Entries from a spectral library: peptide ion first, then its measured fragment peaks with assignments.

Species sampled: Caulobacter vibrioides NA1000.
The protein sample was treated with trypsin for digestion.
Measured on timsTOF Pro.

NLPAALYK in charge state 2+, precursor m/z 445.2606
200.136; 2 a2
206.092; 2
226.118; 3
228.131; 3 b2
240.133; 13 internal PAA
256.163; 2 internal AAL
291.141; 3
310.179; 5 y2
319.353; 3
325.224; 13
330.188; 2
338.182; 3
348.191; 3 internal ALY
353.218; 14 internal LPAA
375.216; 2
388.212; 2
390.211; 2
391.235; 2
403.192; 3
423.257; 11 y3
427.736; 2
440.846; 2
488.286; 6
494.291; 18 y4
516.276; 4 internal PAALY
517.281; 4
530.305; 2
531.290; 4
535.299; 3
548.320; 31
550.315; 3
565.334; 13 y5
619.337; 5
645.386; 2
647.393; 5
662.320; 3
662.386; 100 y6
664.404; 4
742.395; 2
785.455; 7
P(correct): 99%

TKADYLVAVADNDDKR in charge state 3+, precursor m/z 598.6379
303.215; 23 y2
322.175; 13
333.190; 12
345.108; 12
392.174; 11
463.221; 19 internal ADYL
525.285; 45
541.773; 17
542.272; 23
562.288; 17
564.956; 26 y15+++
565.283; 33
579.277; 13 b5
589.752; 16
600.318; 12
647.311; 11 y5
650.315; 12
690.363; 26
692.360; 56 b6
744.327; 14 y6-H2O
762.339; 37 y6
791.426; 27 b7
792.432; 38
808.416; 15
833.375; 82 y7
862.468; 28 b8
864.488; 15
908.475; 11
932.441; 42 y8
961.537; 16 b9
985.478; 21 y9-H2O
1003.481; 37 y9
1102.551; 12 y10
1195.530; 72
1195.572; 69
1494.730; 15
1564.745; 42
1564.755; 33 y14
1675.829; 28 y15-NH3
1792.880; 100
P(correct): 99%